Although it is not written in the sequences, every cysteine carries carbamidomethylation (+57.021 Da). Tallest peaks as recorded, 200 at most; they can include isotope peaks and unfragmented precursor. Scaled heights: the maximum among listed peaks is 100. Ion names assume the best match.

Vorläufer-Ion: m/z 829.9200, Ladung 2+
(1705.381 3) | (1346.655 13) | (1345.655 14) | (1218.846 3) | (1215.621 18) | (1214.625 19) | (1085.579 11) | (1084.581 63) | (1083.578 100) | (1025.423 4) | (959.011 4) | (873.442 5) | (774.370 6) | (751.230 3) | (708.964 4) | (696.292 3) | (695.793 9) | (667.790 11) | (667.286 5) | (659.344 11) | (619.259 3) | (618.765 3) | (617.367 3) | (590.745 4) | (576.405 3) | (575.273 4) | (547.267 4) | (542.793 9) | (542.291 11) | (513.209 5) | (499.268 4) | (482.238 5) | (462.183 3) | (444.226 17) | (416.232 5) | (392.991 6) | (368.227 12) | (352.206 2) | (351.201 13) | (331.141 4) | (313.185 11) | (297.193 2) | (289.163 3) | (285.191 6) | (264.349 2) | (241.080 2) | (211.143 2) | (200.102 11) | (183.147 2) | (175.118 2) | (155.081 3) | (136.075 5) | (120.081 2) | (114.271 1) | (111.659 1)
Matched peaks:
m/z 175.118: y1 +R
m/z 289.163: y2 +N
m/z 659.344: y5 +QLE
m/z 774.370: y6 +D
m/z 873.442: y7 +V
m/z 1083.578: y9 +PL
m/z 542.291: y9^2
m/z 1214.625: y10 +M
m/z 1345.655: y11 +M
m/z 183.147: PL-CO internal
m/z 211.143: PL internal
m/z 542.793: y9^2 13C
m/z 1084.581: y9 13C
m/z 1085.579: y9 13C2
m/z 1215.621: y10 13C
m/z 1346.655: y11 13C
Peptide matches:
- EALMMPLVDQLENR | probable
Chemical formula: C70H119N19O23S2
Error: +5.2 ppm
Bond coverage: 8 of 13
Protein match: HEAT repeat-containing protein 1 (HEATR1, Q9H583)
Taxon: Homo sapiens

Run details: Source organism: Homo sapiens. Fragmentation mode: HCD.